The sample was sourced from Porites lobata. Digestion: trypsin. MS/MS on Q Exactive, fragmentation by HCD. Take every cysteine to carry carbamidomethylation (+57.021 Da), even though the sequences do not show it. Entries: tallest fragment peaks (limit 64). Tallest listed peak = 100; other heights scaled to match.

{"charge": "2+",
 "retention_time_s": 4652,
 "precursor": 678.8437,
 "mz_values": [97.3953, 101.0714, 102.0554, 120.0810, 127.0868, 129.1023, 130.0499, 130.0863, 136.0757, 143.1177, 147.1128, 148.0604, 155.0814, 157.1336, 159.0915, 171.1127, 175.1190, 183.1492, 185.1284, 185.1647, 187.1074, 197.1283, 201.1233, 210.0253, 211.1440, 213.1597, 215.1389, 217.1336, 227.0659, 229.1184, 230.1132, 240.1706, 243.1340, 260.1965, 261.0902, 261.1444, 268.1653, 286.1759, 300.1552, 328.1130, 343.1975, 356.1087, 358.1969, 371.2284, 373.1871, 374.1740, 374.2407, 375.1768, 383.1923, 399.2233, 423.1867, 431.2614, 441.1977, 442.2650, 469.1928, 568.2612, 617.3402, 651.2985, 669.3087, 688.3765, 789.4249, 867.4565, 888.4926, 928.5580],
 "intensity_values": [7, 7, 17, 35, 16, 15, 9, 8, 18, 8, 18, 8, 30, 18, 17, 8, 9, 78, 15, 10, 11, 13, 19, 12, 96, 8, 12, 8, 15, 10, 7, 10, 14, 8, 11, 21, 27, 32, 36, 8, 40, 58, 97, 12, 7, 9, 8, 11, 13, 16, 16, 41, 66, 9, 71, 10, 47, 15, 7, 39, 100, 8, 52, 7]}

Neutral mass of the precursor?
1355.673 Da, the result of (m/z minus 1.00728) times 2.

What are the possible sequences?
(pyro)-QDEIVTAWGNLK (near certain, 99%)

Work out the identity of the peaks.
789.42 (y7), 469.19 (b4), 441.20 (a4), 356.11 (b3), 888.49 (y8), 617.34 (y5), 431.26 (y4), 688.38 (y6), 147.11 (y1), 159.09 (W immonium), 102.06 (E immonium), 129.10 (y1-H2O), 651.30 (b6-H2O), 227.07 (b2), 568.26 (b5), 328.11 (a3), 374.24 (y3), 260.20 (y2), 130.09 (y1-NH3), 669.31 (b6), 101.07 (Q immonium)

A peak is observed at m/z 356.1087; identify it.
The ion observed at m/z 356.1087 is b3. It represents the first 3 residues (QDE), charge 1+.

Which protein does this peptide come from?
Spectrin alpha chain (PLOB_00023024, A0ABN8NM60), residues 339 to 350.